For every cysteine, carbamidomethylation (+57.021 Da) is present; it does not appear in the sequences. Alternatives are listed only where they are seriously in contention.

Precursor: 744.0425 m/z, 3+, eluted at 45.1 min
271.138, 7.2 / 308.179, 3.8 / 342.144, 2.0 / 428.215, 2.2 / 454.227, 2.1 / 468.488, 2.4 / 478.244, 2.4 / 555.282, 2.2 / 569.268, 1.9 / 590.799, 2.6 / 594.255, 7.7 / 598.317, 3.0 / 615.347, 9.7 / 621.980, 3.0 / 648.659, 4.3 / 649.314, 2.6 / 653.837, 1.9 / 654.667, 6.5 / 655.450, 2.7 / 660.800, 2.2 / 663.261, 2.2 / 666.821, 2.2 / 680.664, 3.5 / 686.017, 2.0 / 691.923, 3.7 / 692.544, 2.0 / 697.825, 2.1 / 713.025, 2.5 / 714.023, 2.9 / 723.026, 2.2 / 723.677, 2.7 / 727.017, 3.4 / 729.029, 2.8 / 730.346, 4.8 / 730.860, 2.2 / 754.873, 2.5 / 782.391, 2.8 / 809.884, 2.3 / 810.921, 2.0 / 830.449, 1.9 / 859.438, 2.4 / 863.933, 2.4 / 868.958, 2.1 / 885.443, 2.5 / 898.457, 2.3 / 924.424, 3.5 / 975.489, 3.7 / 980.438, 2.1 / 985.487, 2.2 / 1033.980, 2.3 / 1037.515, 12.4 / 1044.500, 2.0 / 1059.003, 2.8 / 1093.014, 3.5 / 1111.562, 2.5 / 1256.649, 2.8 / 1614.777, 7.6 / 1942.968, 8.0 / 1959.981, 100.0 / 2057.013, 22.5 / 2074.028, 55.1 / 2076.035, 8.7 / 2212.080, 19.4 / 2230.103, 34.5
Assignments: 1959.981 -> y19; 2074.028 -> y20; 2230.103 -> precursor; 2057.013 -> y20-NH3; 1037.515 -> y20++; 615.347 -> y6; 1942.968 -> y19-NH3; 594.255 -> b6-NH3; 271.138 -> b3; 308.179 -> y6++; 924.424 -> b9; 598.317 -> y6-NH3; 1256.649 -> b12; 1033.980 -> b21-NH3++; 428.215 -> internal-NLEA; 555.282 -> b11++; 985.487 -> b20++; 454.227 -> internal-PENL; 830.449 -> y8; 653.837 -> y13++
Possible identities:
  GVNPENLEAKGFGSSQPVASNK [90%]
Modified residues: none
Precursor error: +1.4 ppm
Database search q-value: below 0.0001
Precursor neutral mass: 2229.106 Da
Order not shown by the fragments: G1-V2, P4-A9, K10-G11, G13-S14, S15-Q16, P17-S20, N21-K22

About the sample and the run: Taxonomy: Flavobacterium johnsoniae. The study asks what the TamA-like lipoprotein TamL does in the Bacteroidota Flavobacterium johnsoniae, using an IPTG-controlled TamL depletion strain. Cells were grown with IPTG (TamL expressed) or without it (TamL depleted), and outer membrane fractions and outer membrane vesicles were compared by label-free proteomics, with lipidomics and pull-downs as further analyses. Sample conditions: medium: CYE medium. Proteolysis: trypsin. Source instrument: timsTOF Pro.